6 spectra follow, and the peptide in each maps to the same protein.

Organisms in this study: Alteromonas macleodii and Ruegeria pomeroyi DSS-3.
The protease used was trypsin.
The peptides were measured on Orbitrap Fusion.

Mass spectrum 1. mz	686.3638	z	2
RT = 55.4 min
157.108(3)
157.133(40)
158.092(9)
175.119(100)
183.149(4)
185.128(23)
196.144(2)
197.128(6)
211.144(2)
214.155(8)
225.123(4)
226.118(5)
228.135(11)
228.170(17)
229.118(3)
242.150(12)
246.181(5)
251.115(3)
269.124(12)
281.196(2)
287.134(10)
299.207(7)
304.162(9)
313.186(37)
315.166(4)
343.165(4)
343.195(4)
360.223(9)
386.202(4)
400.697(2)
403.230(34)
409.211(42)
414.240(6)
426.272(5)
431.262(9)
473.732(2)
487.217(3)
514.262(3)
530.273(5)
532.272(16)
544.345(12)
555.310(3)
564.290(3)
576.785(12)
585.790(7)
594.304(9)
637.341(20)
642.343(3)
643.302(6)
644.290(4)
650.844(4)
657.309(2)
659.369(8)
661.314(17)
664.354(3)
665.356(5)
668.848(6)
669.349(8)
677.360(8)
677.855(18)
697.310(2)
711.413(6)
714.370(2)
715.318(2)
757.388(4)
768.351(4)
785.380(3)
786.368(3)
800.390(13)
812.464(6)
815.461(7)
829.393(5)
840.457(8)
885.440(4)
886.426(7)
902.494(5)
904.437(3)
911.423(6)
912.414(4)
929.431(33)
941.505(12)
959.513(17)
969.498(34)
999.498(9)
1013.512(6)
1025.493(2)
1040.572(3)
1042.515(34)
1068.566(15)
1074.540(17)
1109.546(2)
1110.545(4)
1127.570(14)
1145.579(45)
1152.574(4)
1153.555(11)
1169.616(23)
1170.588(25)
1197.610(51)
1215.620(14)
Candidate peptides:
* ALQIEREEVER [99%]
Annotated peaks: 157.108 [y1-H2O]; 157.133 [a2]; 158.092 [y1-NH3]; 175.119 [y1]; 185.128 [b2]; 214.155 [LQ-CO internal]; 229.118 [EV internal]; 242.150 [LQ internal]; 287.134 [y2-NH3]; 304.162 [y2]; 313.186 [b3]; 386.202 [y3-NH3]; 400.697 [y6-NH3^2]; 403.230 [y3]; 409.211 [y6^2]; 426.272 [b4]; 473.732 [y7^2]; 514.262 [y4-H2O]; 530.273 [y8^2]; 532.272 [y4]; 555.310 [b5]; 585.790 [y9-NH3^2]; 594.304 [y9^2]; 643.302 [y5-H2O]; 644.290 [y5-NH3]; 650.844 [y10^2]; 661.314 [y5]; 677.360 [precursor-H2O^2]; 677.855 [precursor-NH3^2]; 711.413 [b6]; 800.390 [y6-NH3]; 812.464 [a7]; 840.457 [b7]; 929.431 [y7-NH3]; 941.505 [a8]; 969.498 [b8]; 1040.572 [a9]; 1042.515 [y8-NH3]; 1068.566 [b9]; 1169.616 [a10]; 1197.610 [b10]
Probable second peptide in the scan: VKADGSGVDLANVK, charge 2, m/z 686.87; its peaks: 228.170 [b2]; 246.181 [y2]; 299.207 [b3]; 360.223 [y3]; 431.262 [y4]; 544.345 [y5]; 659.369 [y6]; 815.461 [y8]; 902.494 [y9]; 959.513 [y10]; 1074.540 [y11]; 1127.570 [b12]; 1145.579 [y12]

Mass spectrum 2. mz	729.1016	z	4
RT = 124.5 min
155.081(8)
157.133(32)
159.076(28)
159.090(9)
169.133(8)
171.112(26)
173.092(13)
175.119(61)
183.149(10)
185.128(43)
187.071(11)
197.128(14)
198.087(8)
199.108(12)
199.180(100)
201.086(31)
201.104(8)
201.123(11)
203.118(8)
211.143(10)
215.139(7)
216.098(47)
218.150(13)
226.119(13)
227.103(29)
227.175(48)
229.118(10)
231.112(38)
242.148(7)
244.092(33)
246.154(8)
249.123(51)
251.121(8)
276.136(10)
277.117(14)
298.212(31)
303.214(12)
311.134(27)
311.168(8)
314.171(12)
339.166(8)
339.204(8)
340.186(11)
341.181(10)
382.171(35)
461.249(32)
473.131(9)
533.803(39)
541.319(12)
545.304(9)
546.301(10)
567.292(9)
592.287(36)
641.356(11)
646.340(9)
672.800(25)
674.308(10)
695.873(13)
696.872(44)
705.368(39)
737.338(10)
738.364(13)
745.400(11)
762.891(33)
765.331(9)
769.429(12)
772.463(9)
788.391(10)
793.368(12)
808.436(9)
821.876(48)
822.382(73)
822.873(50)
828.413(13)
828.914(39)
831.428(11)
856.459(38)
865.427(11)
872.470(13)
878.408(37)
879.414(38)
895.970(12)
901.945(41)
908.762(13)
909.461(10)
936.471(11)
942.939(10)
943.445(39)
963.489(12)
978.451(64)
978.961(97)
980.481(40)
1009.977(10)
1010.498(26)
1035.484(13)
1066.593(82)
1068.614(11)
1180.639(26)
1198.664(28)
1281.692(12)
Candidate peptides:
* EFFGSSQLSQFMDQTNPLSEVTHKR [99%]
Annotated peaks: 175.119 [y1]; 249.123 [a2]; 277.117 [b2]; 303.214 [y2]; 533.803 [y9^2]; 541.319 [y4]; 641.356 [y11^2]; 696.872 [y12-NH3^2]; 705.368 [y12^2]; 762.891 [y13^2]; 769.429 [y6]; 828.413 [y14^2]; 856.459 [y7]; 878.408 [b8-H2O]; 879.414 [b8-H2O M+1]; 901.945 [y15^2]; 1066.593 [y9]; 1180.639 [y10]; 1281.692 [y11]

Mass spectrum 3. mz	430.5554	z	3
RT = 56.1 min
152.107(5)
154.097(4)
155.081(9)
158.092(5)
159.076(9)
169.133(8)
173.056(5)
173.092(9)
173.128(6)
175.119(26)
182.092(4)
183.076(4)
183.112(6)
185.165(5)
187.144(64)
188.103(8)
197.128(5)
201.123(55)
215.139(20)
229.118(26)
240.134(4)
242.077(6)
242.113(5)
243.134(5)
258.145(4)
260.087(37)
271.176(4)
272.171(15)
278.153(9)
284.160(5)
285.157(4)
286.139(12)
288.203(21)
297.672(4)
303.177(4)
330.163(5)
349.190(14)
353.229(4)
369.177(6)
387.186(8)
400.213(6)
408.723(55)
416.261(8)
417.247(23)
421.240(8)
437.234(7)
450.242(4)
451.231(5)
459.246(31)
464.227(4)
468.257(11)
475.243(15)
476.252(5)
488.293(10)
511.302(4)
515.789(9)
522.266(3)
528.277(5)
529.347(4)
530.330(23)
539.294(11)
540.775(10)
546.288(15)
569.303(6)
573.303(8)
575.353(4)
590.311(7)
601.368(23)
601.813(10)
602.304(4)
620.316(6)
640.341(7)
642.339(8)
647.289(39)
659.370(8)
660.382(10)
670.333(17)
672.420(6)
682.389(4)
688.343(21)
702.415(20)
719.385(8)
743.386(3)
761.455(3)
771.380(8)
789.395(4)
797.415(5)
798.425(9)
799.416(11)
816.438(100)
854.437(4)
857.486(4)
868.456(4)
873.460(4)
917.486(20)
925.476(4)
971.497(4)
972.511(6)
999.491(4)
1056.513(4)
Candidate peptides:
* SGDLTPVRDAMK [99%]
Annotated peaks: 242.077 [b3-H2O]; 260.087 [b3]; 278.153 [y2]; 286.139 [GDL internal]; 330.163 [DLT internal]; 349.190 [y3]; 353.229 [PVR internal]; 387.186 [GDLT internal]; 400.213 [y7-NH3^2]; 408.723 [y7^2]; 450.242 [y8-H2O^2]; 459.246 [y8^2]; 468.257 [PVRD internal]; 515.789 [y9^2]; 539.294 [PVRDA internal]; 573.303 [y10^2]; 601.813 [y11^2]; 602.304 [y5-H2O]; 620.316 [y5]; 670.333 [b7]; 719.385 [y6]; 798.425 [y7-H2O]; 799.416 [y7-NH3]; 816.438 [y7]; 917.486 [y8]

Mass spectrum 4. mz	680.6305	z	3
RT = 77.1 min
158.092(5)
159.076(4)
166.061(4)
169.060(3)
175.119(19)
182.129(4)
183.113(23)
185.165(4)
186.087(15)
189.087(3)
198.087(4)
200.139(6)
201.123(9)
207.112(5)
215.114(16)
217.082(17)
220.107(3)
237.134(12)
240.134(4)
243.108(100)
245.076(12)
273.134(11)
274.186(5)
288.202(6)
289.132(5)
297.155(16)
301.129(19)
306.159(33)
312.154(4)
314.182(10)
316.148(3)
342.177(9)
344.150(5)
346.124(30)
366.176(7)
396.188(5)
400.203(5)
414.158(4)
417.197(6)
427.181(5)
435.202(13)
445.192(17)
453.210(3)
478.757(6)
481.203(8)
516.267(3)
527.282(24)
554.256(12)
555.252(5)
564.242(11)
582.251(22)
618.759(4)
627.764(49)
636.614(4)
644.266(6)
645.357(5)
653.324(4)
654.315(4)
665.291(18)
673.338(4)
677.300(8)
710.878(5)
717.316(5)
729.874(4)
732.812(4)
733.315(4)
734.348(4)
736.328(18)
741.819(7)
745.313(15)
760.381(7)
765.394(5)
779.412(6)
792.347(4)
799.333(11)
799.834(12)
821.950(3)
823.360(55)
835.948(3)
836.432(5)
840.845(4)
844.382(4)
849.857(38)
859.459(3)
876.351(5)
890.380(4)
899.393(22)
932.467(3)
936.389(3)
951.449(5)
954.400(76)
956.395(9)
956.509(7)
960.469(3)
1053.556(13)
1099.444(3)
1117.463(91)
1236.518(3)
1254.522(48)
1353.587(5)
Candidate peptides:
* GGQVTDEVHYMSATEEMR [99%]
Annotated peaks: 158.092 [y1-NH3]; 159.076 [SA internal]; 175.119 [y1]; 183.113 [VT-H2O internal]; 186.087 [GQ internal]; 189.087 [TD-CO internal]; 201.123 [VT internal]; 215.114 [a3]; 217.082 [TD internal]; 237.134 [VH internal]; 243.108 [b3]; 245.076 [DE internal]; 273.134 [HY-CO internal]; 289.132 [y2-NH3]; 301.129 [HY internal]; 306.159 [y2]; 314.182 [a4]; 316.148 [VTD internal]; 342.177 [b4]; 346.124 [TDE internal]; 366.176 [EVH internal]; 435.202 [y3]; 445.192 [VTDE internal]; 453.210 [b9-H2O^2]; 481.203 [DEVH internal]; 564.242 [y4]; 618.759 [y10-H2O^2]; 627.764 [y10^2]; 644.266 [b12-NH3^2]; 665.291 [y5]; 677.300 [y11^2]; 732.812 [y12-H2O^2]; 733.315 [y12-H2O^2 M+1]; 736.328 [y6]; 741.819 [y12^2]; 799.333 [y13^2]; 799.834 [y13^2 M+1]; 823.360 [y7]; 840.845 [y14-H2O^2]; 849.857 [y14^2]; 890.380 [y15-H2O^2]; 899.393 [y15^2]; 936.389 [y8-H2O]; 954.400 [y8]; 1099.444 [y9-H2O]; 1117.463 [y9]; 1236.518 [y10-H2O]; 1254.522 [y10]; 1353.587 [y11]
Probable second peptide in the scan: VLKGEAPNTERPGAHLPPVDLEEVR, charge 4, m/z 681.61; its peaks: 274.186 [y2]; 645.357 [y5]; 760.381 [y6]; 956.509 [y8]; 1053.556 [y9]

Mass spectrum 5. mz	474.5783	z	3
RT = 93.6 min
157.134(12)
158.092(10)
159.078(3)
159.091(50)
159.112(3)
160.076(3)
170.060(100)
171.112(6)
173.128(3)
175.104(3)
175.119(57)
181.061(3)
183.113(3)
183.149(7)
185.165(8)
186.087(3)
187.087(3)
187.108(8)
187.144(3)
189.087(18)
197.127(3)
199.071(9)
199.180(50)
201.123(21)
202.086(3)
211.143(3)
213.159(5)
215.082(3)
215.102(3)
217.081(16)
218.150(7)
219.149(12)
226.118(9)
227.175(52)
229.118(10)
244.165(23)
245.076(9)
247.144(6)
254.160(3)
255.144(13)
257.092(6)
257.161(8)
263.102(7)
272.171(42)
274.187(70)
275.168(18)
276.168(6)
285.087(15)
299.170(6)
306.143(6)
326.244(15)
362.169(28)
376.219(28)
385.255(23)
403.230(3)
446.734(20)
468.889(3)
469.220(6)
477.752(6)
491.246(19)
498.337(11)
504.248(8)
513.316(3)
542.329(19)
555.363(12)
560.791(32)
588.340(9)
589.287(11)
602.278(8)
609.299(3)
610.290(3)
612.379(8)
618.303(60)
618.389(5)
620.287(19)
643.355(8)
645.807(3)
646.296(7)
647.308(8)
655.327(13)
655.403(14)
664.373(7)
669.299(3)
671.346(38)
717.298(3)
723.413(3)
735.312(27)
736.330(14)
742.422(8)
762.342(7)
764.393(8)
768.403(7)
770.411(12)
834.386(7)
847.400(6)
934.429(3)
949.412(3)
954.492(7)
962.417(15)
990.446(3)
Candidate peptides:
* LIVFDVDEDTGAK [99%]
Annotated peaks: 199.180 [a2]; 201.123 [y2-NH3]; 218.150 [y2]; 227.175 [b2]; 257.161 [y3-H2O]; 275.168 [y3]; 326.244 [b3]; 362.169 [VFD internal]; 376.219 [y4]; 491.246 [y5]; 588.340 [b5]; 602.278 [y6-H2O]; 620.287 [y6]; 645.807 [y12-H2O^2]; 717.298 [y7-H2O]; 735.312 [y7]; 834.386 [y8]; 949.412 [y9]

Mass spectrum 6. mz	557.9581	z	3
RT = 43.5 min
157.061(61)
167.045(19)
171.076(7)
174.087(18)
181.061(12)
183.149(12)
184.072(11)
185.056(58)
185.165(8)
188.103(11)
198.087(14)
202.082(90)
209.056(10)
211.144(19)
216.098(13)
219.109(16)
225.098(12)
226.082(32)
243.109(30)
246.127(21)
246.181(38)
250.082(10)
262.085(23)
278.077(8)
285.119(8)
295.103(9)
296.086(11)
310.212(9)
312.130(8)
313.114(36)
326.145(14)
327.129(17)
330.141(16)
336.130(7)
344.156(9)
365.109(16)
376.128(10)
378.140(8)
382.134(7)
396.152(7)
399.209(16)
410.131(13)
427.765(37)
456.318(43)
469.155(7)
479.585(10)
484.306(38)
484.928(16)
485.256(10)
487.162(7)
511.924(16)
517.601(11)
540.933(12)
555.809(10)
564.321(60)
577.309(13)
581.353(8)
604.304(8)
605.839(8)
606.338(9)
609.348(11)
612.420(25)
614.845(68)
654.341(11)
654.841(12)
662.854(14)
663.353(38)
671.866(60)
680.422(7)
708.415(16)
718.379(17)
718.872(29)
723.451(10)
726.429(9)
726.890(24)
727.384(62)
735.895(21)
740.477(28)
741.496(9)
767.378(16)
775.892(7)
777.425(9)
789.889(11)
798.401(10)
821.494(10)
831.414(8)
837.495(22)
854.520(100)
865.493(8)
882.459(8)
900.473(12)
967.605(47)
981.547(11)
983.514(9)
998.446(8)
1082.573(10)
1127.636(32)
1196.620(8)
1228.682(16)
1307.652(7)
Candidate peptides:
* SNQNTC(+57.02)INQRPLVK [99%]
Annotated peaks: 174.087 [a2]; 183.149 [PL-CO internal]; 184.072 [b2-H2O]; 185.056 [b2-NH3]; 188.103 [NT-CO internal]; 198.087 [NT-H2O internal]; 202.082 [b2]; 211.144 [PL internal]; 216.098 [NT internal]; 243.109 [NQ internal]; 246.181 [y2]; 262.085 [TC(+57.02) internal]; 310.212 [PLV internal]; 312.130 [b3-H2O]; 313.114 [b3-NH3]; 326.145 [QNT-H2O internal]; 330.141 [b3]; 344.156 [QNT internal]; 376.128 [NTC(+57.02) internal]; 399.209 [NQR internal]; 427.765 [y7^2]; 456.318 [y4]; 484.306 [y8^2]; 555.809 [y9-NH3^2]; 564.321 [y9^2]; 605.839 [y10-H2O^2]; 606.338 [y10-NH3^2]; 612.420 [y5]; 614.845 [y10^2]; 663.353 [y11-NH3^2]; 671.866 [y11^2]; 723.451 [y6-NH3]; 726.890 [y12-H2O^2]; 727.384 [y12-NH3^2]; 735.895 [y12^2]; 740.477 [y6]; 837.495 [y7-NH3]; 854.520 [y7]; 967.605 [y8]; 1127.636 [y9]; 1228.682 [y10]

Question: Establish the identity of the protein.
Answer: DNA-directed RNA polymerase subunit beta (rpoB, Q5LMQ5, Ruegeria pomeroyi).

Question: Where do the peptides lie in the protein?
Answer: LIVFDVDEDTGAK (106-118), EFFGSSQLSQFMDQTNPLSEVTHKR (524-548), GGQVTDEVHYMSATEEMR (616-633), SNQNTCINQRPLVK (778-791), ALQIEREEVER (964-974), SGDLTPVRDAMK (1170-1181).

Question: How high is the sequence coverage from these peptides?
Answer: The peptides cover 93 of the 1378 residues, i.e. 7%.